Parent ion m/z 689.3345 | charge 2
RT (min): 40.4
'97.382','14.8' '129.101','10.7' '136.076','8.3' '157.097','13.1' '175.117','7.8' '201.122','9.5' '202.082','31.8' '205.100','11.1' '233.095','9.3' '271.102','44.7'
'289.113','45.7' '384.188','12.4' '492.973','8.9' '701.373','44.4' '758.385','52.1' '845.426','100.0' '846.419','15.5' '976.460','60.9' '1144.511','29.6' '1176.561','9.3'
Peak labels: y1 (175.117), y6 (701.373), y7 (758.385), y8 (845.426), y9 (976.460), y11 (1176.561), b2 (202.082), b3 (289.113), b3-H2O (271.102), b4-H2O (384.188), int(SL) (201.122)
Putative peptide: SNSLMSGPPGQFR - 99%
Modifications: none | Intensity explained: 78% | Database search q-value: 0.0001 | Taxon: Saccharomyces cerevisiae

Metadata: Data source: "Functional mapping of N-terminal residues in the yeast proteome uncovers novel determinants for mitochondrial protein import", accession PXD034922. Species of origin: Saccharomyces cerevisiae. The sample: strain: BY4741; material: cells; genotype: ARD1-protein A tagged; treatment: bait Ard1p (NatA); extract: IgG affinity purification of translating ribosomes (sel-TRAP). Digestion of the proteins employed trypsin. Measured on Q Exactive (HCD).